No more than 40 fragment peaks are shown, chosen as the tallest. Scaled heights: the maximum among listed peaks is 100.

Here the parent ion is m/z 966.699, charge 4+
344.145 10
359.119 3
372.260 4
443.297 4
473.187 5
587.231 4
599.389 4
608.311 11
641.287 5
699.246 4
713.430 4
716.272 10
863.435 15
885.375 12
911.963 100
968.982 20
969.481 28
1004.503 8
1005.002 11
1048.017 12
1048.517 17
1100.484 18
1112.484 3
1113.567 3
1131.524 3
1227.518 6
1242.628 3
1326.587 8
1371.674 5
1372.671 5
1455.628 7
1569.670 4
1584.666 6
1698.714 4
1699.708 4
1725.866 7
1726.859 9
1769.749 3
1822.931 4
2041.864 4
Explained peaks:
m/z 372.26: y3 +KPK
m/z 443.30: y4 +A
m/z 599.39: y6 +GV
m/z 713.43: y7 +N
m/z 1242.63: y12
m/z 1371.67: y13 +E
m/z 1725.87: y17
m/z 863.44: y17^2
m/z 1822.93: y18 +P
m/z 911.96: y18^2
m/z 608.31: y18^3
m/z 968.98: y19^2 +N
m/z 1004.50: y20^2 +A
m/z 1048.02: y21^2 +S
m/z 344.15: b3 +DLD
m/z 473.19: b4 +E
m/z 587.23: b5 +N
m/z 716.27: b6 +E
m/z 1100.48: b9 +VER
m/z 1326.59: b11 +PE
m/z 1455.63: b12 +E
m/z 1584.67: b13 +E
m/z 1698.71: b14 +N
m/z 1769.75: b15 +A
m/z 885.38: b15^2
m/z 2041.86: b18 +SAN
m/z 699.25: b6-NH3
m/z 359.12: internal DEN
m/z 969.48: y19^2+i
m/z 1005.00: y20^2+i
m/z 1048.52: y21^2+i
m/z 1372.67: y13+i
m/z 1699.71: b14+i
m/z 1726.86: y17+i
Top hit: DLDENEVERPEEENASANPPSGIEEEAAENGVAKPK
Certainty: 99%
Modifications: none
Intensity explained: 94%
Cleavages seen: 20 of 35
Protein: Pre-mRNA 3'-end-processing factor FIP1 (Fip1l1, Q9D824)
Species: Mus musculus
Measured neutral mass: 3862.767 Da
Order not shown by the fragments: D1-D3, V7-R9, P10-E11, P20-I23, E25-E29, G31-V32, K34-K36

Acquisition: Species of origin: Mus musculus. Experimental condition: material: nuclear extract; extract: GFP-trap immunoprecipitate. The proteins were cleaved with trypsin. For these measurements the instrument was Q Exactive HF-X and fragmentation was done by HCD.